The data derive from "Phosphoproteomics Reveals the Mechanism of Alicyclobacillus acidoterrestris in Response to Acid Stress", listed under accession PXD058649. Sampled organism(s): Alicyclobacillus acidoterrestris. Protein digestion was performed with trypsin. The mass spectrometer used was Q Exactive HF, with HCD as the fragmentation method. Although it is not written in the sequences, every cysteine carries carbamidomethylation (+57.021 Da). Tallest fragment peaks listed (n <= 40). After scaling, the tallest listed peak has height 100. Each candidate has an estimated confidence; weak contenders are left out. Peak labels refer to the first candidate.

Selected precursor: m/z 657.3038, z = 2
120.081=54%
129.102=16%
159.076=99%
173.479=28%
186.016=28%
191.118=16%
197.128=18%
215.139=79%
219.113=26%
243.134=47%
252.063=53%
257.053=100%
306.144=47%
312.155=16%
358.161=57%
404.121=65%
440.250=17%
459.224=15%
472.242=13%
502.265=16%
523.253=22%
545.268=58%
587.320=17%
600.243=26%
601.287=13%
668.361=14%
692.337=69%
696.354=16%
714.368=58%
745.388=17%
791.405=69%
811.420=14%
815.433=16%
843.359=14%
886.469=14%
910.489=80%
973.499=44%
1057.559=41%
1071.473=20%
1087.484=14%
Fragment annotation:
- 186.016: y1 +S[Phospho]
- 257.053: y2 +A
- 404.121: y3 +F
- 600.243: y5 +PV
- 843.359: y7 +KD
- 1071.473: y9 +DL
- 243.134: b2 +LE
- 358.161: b3 +D
- 714.368: b6 +LKD
- 811.420: b7 +P
- 910.489: b8 +V
- 1057.559: b9 +F
- 159.076: y2-H3PO4
- 306.144: y3-H3PO4
- 502.265: y5-H3PO4
- 745.388: y7-H3PO4
- 973.499: y9-H3PO4
- 696.354: b6-H2O
- 215.139: a2
- 191.118: internal-FA-CO
- 197.128: internal-PV
- 219.113: internal-FA
- 312.155: internal-DPV
- 440.250: internal-KDPV
- 459.224: internal-DPVF
- 472.242: internal-DLKD
- 120.081: immonium F
First choice: LEDLKDPVFAS[Phospho]
Probability: 0.99
Mods: phosphorylation on S11 | Error: -1.6 ppm | Matched intensity: 72% | Backbone bonds with an ion: 8 of 10 | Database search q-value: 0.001 | Source protein: Fumarate hydratase class I (K1I37_05340, T0BXR2) | Protein positions: 497-507 | Order not fixed by the main ion series: L1-E2, K5-D6